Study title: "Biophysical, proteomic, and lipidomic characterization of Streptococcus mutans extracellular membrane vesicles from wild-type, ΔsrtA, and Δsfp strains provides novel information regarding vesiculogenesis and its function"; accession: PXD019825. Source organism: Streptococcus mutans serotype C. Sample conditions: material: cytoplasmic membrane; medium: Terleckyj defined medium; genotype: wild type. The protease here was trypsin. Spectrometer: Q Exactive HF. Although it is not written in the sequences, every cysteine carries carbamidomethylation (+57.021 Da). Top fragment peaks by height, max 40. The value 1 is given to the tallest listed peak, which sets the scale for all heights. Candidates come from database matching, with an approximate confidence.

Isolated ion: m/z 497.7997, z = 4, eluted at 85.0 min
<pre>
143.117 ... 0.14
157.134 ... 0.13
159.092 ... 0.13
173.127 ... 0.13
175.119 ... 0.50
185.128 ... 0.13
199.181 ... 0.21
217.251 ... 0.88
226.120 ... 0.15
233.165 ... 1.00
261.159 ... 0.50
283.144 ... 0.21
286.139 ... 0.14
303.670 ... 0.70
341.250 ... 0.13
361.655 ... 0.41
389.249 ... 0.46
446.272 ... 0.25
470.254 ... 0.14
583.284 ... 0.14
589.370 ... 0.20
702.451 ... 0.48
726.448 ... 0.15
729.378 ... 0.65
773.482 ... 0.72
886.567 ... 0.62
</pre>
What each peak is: 389.25: y3 +NKK, 589.37: y5 +TV, 702.45: y6 +L, 773.48: y7 +A, 886.57: y8 +I, 341.25: b3 +KVL, 729.38: b7, 286.14: internal-DGI
Best candidate: KVLSEDGIFIIALTVNKK
Confidence: 0.90
Modifications: none | Monoisotopic mass: 1987.1718 Da | Precursor mass error: -1.0 ppm | Share of listed intensity explained: 37% | Bonds covered: 7 of 17 | Measured neutral mass: 1987.170 Da | Residues the ladder does not order: K1-L3, S4-G7, I8-I10, T14-V15, N16-K18